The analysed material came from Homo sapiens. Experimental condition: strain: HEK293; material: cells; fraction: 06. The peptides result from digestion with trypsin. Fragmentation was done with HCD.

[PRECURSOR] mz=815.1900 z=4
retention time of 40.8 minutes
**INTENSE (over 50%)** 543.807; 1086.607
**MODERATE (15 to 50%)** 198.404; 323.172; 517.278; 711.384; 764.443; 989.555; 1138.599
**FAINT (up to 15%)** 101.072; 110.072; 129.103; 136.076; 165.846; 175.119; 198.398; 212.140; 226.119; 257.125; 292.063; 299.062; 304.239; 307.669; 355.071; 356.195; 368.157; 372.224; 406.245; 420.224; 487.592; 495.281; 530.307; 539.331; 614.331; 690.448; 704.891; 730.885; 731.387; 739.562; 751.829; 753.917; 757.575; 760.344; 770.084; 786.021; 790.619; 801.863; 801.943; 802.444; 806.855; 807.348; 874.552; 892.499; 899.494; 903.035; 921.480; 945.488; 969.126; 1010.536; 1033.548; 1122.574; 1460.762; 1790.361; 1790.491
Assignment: KLQQQQQQQPPQPPPPPPQPPQPQPGPLR via the M+1 peak
Estimated probability: 0.60
Lower-ranked matches: KLQQQQQQQPPQPPPPPPQ(deam)PPQPQPGPLR (0.25)
Deamidation and a 13C precursor both add about 1 Da.
Ion assignments, assuming the first:
  543.807 y10++
  1086.607 y10+
  323.172 int QPP
  517.278 int PPQPP
  1138.599 b9+
  764.443 y7+
  989.555 y9+
  1460.762 b12+
  226.119 int QP
  614.331 int PPQPPP
  1010.536 b8+
  539.331 y5+
  802.444 y15++ isotope
  420.224 int PPQP
  731.387 b12++ isotope
  801.943 y15++
  101.072 imm. Q
  730.885 b12++
  175.119 y1+
  704.891 y13++
  892.499 y8+
  257.125 int QQ
  495.281 y9++